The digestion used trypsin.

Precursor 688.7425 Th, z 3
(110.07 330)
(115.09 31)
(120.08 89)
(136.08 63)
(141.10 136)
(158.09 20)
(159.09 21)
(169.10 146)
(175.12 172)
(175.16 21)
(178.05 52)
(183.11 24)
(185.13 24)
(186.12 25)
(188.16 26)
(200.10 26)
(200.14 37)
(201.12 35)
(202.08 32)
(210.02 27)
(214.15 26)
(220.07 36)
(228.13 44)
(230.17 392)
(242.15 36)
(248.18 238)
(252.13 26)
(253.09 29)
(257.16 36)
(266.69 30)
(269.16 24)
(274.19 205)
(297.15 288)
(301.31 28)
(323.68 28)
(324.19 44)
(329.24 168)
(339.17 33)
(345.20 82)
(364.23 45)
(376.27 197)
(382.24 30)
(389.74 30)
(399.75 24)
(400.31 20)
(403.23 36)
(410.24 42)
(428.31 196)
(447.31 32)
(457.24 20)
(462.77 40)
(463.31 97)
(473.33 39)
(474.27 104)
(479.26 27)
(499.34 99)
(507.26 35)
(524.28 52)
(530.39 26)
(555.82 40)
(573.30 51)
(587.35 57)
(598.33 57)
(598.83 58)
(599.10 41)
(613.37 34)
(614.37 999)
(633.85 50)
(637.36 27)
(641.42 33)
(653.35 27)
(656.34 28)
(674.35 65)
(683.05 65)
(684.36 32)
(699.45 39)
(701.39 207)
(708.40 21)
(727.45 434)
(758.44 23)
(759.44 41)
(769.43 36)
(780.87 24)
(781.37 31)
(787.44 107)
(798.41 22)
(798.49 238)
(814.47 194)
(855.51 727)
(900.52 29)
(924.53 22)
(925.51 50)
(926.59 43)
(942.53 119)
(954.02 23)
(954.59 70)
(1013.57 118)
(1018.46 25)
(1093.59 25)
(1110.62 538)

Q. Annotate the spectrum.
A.
ion	m/z
y1	175.12
y2	274.19
y3	403.23
y4	474.27
y5	587.35
y6	701.39
y7	814.47
y8	942.53
y9	1013.57
y10	1110.62
y10++	555.82
b1	329.24
b2	428.31
b3	499.34
b4	614.37
b5	727.45
b6	798.49
b7	855.51
y1-NH3	158.09
y2-NH3	257.16
y4-NH3	457.24
y6-NH3	684.36
y8-H2O	924.53
y8-NH3	925.51
y8-H2O++	462.77
y10-NH3	1093.59
a2	400.31
a5	699.45
int(PA-CO)	141.10
int(PA)	169.10
int(IA)	185.13
int(AQ)	200.10
int(IN-CO)	200.14
int(QI-CO)	214.15
int(IN)	228.13
int(QI)	242.15
int(PAQ)	297.15
int(PAQI)	410.24
int(PAQIN)	524.28
int(PAQINI)	637.36
tag ion	230.17

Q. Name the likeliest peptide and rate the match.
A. (+229.16)-VVADIAGVPAQINIAEVR (high, 90%)

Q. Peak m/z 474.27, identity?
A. Peak m/z 474.27 -> y4: the last 4 residues (AEVR), charge 1+.

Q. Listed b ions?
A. b1, b2, b3, b4, b5, b6 and b7.

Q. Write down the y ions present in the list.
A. y1, y2, y3, y4, y5, y6, y7, y8, y9 and y10.

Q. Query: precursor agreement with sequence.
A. Error +5.6 ppm vs. calculated m/z 688.7387.